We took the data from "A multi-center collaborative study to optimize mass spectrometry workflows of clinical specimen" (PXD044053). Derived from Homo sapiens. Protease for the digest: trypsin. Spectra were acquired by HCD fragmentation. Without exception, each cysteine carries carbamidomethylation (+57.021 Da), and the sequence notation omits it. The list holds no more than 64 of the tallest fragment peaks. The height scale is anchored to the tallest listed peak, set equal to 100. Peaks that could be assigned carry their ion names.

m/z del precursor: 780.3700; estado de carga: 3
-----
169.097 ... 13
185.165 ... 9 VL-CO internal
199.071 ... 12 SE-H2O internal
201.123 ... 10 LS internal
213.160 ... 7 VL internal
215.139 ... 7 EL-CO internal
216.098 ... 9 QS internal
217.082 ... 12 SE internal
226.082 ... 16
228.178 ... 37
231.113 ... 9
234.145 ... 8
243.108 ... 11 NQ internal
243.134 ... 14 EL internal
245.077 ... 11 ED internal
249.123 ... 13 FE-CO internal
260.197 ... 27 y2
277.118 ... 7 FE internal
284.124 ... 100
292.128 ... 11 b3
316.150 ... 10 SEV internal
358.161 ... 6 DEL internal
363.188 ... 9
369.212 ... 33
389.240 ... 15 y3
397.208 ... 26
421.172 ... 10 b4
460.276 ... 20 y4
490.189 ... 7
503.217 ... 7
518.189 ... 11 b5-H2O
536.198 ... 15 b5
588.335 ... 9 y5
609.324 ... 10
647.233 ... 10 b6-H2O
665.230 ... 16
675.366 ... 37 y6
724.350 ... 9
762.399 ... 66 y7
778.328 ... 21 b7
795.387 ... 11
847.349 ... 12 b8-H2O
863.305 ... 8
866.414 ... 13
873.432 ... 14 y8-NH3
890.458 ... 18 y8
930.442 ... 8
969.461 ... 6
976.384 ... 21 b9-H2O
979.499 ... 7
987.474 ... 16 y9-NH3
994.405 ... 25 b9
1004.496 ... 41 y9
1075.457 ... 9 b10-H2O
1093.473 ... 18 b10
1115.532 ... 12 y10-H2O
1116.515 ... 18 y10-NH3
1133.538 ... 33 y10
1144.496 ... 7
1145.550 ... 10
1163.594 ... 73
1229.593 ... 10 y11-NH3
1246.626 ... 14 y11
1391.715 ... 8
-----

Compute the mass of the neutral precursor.
Subtract 1.00728 from the m/z and multiply the result by 3: 2338.088 Da.

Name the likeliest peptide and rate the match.
SGFEDELSEVLENQSSQAELK (confidence 99%)

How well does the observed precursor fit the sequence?
+3.0 ppm, based on a calculated m/z of 780.3677.

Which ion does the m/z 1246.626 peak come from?
The peak at m/z 1246.626 belongs to y11, i.e. the last 11 residues (LENQSSQAELK), charge 1+.